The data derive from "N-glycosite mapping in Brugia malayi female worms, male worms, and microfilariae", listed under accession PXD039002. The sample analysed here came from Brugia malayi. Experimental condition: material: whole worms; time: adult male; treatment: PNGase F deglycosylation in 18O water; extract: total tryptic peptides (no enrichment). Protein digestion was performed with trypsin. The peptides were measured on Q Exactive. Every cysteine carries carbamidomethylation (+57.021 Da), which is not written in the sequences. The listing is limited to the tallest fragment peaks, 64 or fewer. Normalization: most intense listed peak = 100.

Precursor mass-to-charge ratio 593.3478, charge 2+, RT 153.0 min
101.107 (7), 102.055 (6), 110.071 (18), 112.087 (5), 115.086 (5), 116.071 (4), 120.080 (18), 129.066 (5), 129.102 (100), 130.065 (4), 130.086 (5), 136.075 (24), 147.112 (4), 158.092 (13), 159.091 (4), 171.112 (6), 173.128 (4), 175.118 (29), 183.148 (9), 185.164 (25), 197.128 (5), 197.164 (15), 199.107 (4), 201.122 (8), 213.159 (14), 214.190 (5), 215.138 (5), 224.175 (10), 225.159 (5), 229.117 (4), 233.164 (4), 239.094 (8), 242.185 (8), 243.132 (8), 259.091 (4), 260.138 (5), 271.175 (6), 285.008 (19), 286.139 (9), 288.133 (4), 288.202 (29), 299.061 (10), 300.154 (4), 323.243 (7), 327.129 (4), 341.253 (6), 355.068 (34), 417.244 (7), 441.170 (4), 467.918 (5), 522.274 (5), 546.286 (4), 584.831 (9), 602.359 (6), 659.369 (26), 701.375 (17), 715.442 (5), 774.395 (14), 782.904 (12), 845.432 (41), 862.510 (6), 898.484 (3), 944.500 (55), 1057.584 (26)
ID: KLVADLEELR, 0.99
Calculated mass: 1184.6765 Da
Share of listed intensity explained: 43%
Cleavages seen: 9 of 9
Protein's organism: Brugia malayi
Observed mass: 1184.681 Da
Fragment ions: 101.107 = a1, 102.055 = immonium E, 112.087 = immonium R-NH3, 158.092 = y1-NH3, 175.118 = y1, 214.190 = a2, 224.175 = b2-H2O, 225.159 = b2-NH3, 242.185 = b2, 271.175 = y2-NH3, 286.139 = internal VAD, 288.202 = y2, 300.154 = internal ADL, 323.243 = b3-H2O, 341.253 = b3, 417.244 = y3, 546.286 = y4, 584.831 = prec-NH3++, 659.369 = y5, 774.395 = y6, 845.432 = y7, 898.484 = b8, 944.500 = y8, 1057.584 = y9